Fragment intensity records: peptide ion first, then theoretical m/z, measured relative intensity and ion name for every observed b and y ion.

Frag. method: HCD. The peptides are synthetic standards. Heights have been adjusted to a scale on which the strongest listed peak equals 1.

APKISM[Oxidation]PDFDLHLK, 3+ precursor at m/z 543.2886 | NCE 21
#1 147.113(0.13) = y1+
#2 169.097(0.13) = b2+
#3 260.197(0.07) = y2+
#4 322.675(0.39) = b6++
#5 386.721(0.21) = y6++
#6 410.276(0.04) = b4+
#7 428.715(0.95) = b8++
#8 492.761(0.98) = y8++
#9 502.250(0.14) = b9++
#10 510.340(0.16) = y4+
#11 559.763(0.18) = b10++
#12 566.279(0.06) = y9++
#13 609.795(0.06) = y10++
#14 625.367(0.36) = y5+
#15 644.344(0.71) = b6+
#16 666.337(0.14) = y11++
#17 684.834(0.18) = b12++
#18 730.384(0.44) = y12++
#19 741.376(0.14) = b13++
#20 772.435(1.00) = y6+
#21 778.911(0.24) = y13++
#22 856.423(0.07) = b8+
#23 887.462(0.06) = y7+
#24 984.515(0.65) = y8+

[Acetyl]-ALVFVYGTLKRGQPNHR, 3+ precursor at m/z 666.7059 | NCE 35
#1 175.119(0.25) = y1+
#2 227.139(0.43) = b2+
#3 312.178(0.03) = y2+
#4 326.207(0.29) = b3+
#5 473.276(0.07) = b4+
#6 496.778(0.01) = y8++
#7 523.274(0.06) = y4+
#8 553.320(0.02) = y9++
#9 572.344(0.01) = b5+
#10 603.844(0.02) = y10++
#11 632.355(0.24) = y11++
#12 708.354(0.04) = y6+
#13 713.887(0.50) = y12++
#14 763.421(0.43) = y13++
#15 836.955(1.00) = y14++
#16 886.489(0.22) = y15++
#17 943.031(0.02) = y16++

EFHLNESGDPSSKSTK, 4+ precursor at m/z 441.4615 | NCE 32
#1 147.113(0.05) = y1+
#2 245.473(0.01) = y7+++
#3 248.160(0.02) = y2+
#4 319.179(0.02) = y6++
#5 335.193(0.07) = y3+
#6 367.706(1.00) = y7++
#7 414.177(0.05) = b3+
#8 425.219(0.05) = y8++
#9 453.730(0.09) = y9++
#10 463.287(0.03) = y4+
#11 497.246(0.07) = y10++
#12 527.261(0.02) = b4+
#13 550.320(0.10) = y5+
#14 637.352(0.20) = y6+
#15 641.304(0.02) = b5+
#16 734.404(0.17) = y7+
#17 770.347(0.02) = b6+

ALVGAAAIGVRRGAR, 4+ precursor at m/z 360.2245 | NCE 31
#1 175.119(0.05) = y1+
#2 185.128(0.25) = b2+
#3 295.523(0.01) = y8+++
#4 303.178(0.03) = y3+
#5 308.194(0.01) = y5++
#6 319.202(0.03) = y9+++
#7 342.881(0.14) = y10+++
#8 366.560(0.21) = y11+++
#9 385.567(0.83) = y12+++
#10 386.238(0.19) = y7++
#11 418.590(0.22) = y13+++
#12 442.780(0.09) = y8++
#13 478.299(0.18) = y9++
#14 513.818(0.33) = y10++
#15 549.336(0.21) = y11++
#16 577.847(1.00) = y12++
#17 627.381(0.03) = y13++

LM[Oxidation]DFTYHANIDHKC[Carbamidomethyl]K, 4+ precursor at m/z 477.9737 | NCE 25
#1 147.113(0.03) = y1+
#2 261.127(0.22) = b2+
#3 286.652(0.81) = y4++
#4 307.143(0.09) = y2+
#5 374.854(0.12) = y9+++
#6 376.154(0.08) = b3+
#7 429.208(0.03) = y10+++
#8 435.238(0.08) = y3+
#9 457.729(0.27) = y7++
#10 462.891(0.08) = y11+++
#11 493.248(0.22) = y8++
#12 511.914(0.16) = y12+++
#13 523.222(0.02) = b4+
#14 550.256(1.00) = y13+++
#15 555.240(0.06) = b9++
#16 561.777(0.33) = y9++
#17 588.261(0.02) = b14+++
#18 599.268(0.89) = y14+++
#19 624.270(0.03) = b5+
#20 643.309(0.22) = y10++
#21 669.295(0.18) = b11++
#22 687.324(0.05) = y5+
#23 693.833(0.38) = y11++
#24 767.367(0.15) = y12++
#25 824.880(0.07) = y13++

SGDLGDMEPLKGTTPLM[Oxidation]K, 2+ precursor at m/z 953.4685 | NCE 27
#1 260.088(0.24) = b3+
#2 294.148(0.27) = y2+
#3 430.193(0.08) = b5+
#4 504.285(0.63) = y4+
#5 545.220(0.18) = b6+
#6 551.320(0.07) = y10++
#7 605.333(0.06) = y5+
#8 676.261(0.21) = b7+
#9 681.362(0.28) = y12++
#10 738.875(0.09) = y13++
#11 763.402(0.29) = y7+
#12 767.386(0.20) = y14++
#13 805.303(0.36) = b8+
#14 806.898(0.08) = b16++
#15 823.928(0.53) = y15++
#16 881.442(0.13) = y16++
#17 891.497(0.13) = y8+
#18 1015.440(0.13) = b10+
#19 1101.634(1.00) = y10+
#20 1143.535(0.12) = b11+
#21 1230.676(0.20) = y11+
#22 1301.604(0.13) = b13+
#23 1361.717(0.18) = y12+
#24 1402.652(0.33) = b14+
#25 1476.744(0.05) = y13+
#26 1533.765(0.11) = y14+
#27 1612.789(0.07) = b16+

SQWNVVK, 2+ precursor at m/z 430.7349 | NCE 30
#1 147.113(0.22) = y1+
#2 216.098(0.43) = b2+
#3 246.181(0.20) = y2+
#4 345.250(0.12) = y3+
#5 387.219(0.02) = y6++
#6 402.177(0.01) = b3+
#7 459.293(0.18) = y4+
#8 516.220(0.02) = b4+
#9 615.289(0.03) = b5+
#10 645.372(1.00) = y5+
#11 773.430(0.02) = y6+

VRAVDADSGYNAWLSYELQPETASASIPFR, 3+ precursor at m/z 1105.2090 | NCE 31
#1 175.119(0.06) = y1+
#2 256.177(0.01) = b2+
#3 419.240(0.33) = y3+
#4 426.282(0.02) = b4+
#5 532.324(0.04) = y4+
#6 541.309(0.09) = b5+
#7 574.770(0.03) = b11++
#8 588.306(0.06) = y11++
#9 610.289(0.12) = b12++
#10 612.346(0.02) = b6+
#11 619.356(0.06) = y5+
#12 690.393(0.05) = y6+
#13 703.328(0.07) = b13++
#14 727.373(0.11) = b7+
#15 759.870(0.05) = b14++
#16 777.425(0.12) = y7+
#17 803.386(0.03) = b15++
#18 814.405(0.03) = b8+
#19 848.462(0.08) = y8+
#20 871.427(0.04) = b9+
#21 949.510(0.13) = y9+
#22 1034.490(0.05) = b10+
#23 1078.553(0.05) = y10+
#24 1140.568(0.01) = y20++
#25 1148.533(0.07) = b11+
#26 1175.605(1.00) = y11+
#27 1219.570(0.21) = b12+
#28 1303.664(0.15) = y12+
#29 1405.650(0.10) = b13+
#30 1416.748(0.10) = y13+
#31 1518.734(0.08) = b14+
#32 1545.791(0.04) = y14+
#33 1605.766(0.03) = b15+
#34 1708.854(0.02) = y15+
#35 1768.829(0.01) = b16+
#36 1795.886(0.03) = y16+
#37 1897.871(0.01) = b17+

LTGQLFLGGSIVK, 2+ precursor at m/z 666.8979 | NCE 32
#1 147.113(0.32) = y1+
#2 215.139(0.61) = b2+
#3 246.181(0.30) = y2+
#4 272.160(0.02) = b3+
#5 359.265(0.09) = y3+
#6 400.219(0.34) = b4+
#7 446.297(0.08) = y4+
#8 467.292(0.02) = y9++
#9 503.319(0.15) = y5+
#10 513.303(0.10) = b5+
#11 531.321(0.03) = y10++
#12 560.340(0.79) = y6+
#13 660.372(0.09) = b6+
#14 673.424(0.65) = y7+
#15 773.456(0.02) = b7+
#16 820.493(1.00) = y8+
#17 830.477(0.15) = b8+
#18 887.499(0.03) = b9+
#19 933.577(0.55) = y9+
#20 974.531(0.02) = b10+
#21 1061.635(0.06) = y10+
#22 1118.657(0.48) = y11+
#23 1219.704(0.10) = y12+

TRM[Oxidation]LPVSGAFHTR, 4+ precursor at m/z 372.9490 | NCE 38
#1 175.119(0.66) = y1+
#2 203.099(0.31) = b3++
#3 207.116(0.31) = y3++
#4 258.156(0.91) = b2+
#5 276.167(0.48) = y2+
#6 280.651(0.22) = y4++
#7 308.168(0.05) = b5++
#8 316.169(0.11) = y5++
#9 344.680(0.18) = y6++
#10 388.196(0.17) = y7++
#11 405.191(1.00) = b3+
#12 413.226(0.71) = y3+
#13 518.276(0.71) = b4+
#14 560.294(0.53) = y4+
#15 631.331(0.21) = y5+
#16 688.353(0.35) = y6+
#17 775.385(0.74) = y7+
#18 874.453(0.13) = y8+

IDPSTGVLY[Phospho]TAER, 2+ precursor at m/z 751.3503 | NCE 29
#1 175.119(0.03) = y1+
#2 229.118(0.04) = b2+
#3 304.162(0.02) = y2+
#4 375.199(0.02) = y3+
#5 476.246(0.05) = y4+
#6 545.252(0.03) = y9++
#7 571.272(0.02) = b6+
#8 588.768(0.01) = y10++
#9 637.295(1.00) = y11++
#10 670.341(0.04) = b7+
#11 694.808(0.05) = y12++
#12 719.276(0.14) = y5+
#13 832.360(0.28) = y6+
#14 931.428(0.09) = y7+
#15 988.450(0.25) = y8+
#16 1089.498(0.17) = y9+
#17 1176.530(0.10) = y10+
#18 1273.582(0.10) = y11+

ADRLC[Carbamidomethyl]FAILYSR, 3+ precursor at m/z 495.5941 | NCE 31
#1 175.119(0.11) = y1+
#2 262.151(0.12) = y2+
#3 269.653(0.05) = y4++
#4 308.647(0.04) = b5++
#5 343.172(0.03) = b3+
#6 382.181(0.08) = b6++
#7 417.700(0.09) = b7++
#8 425.214(0.69) = y3+
#9 456.257(0.03) = b4+
#10 538.298(1.00) = y4+
#11 616.287(0.19) = b5+
#12 649.856(0.02) = y10++
#13 651.382(0.56) = y5+
#14 707.369(0.02) = y11++
#15 722.420(0.15) = y6+
#16 763.356(0.26) = b6+
#17 834.393(0.59) = b7+
#18 869.488(0.04) = y7+
#19 947.477(0.20) = b8+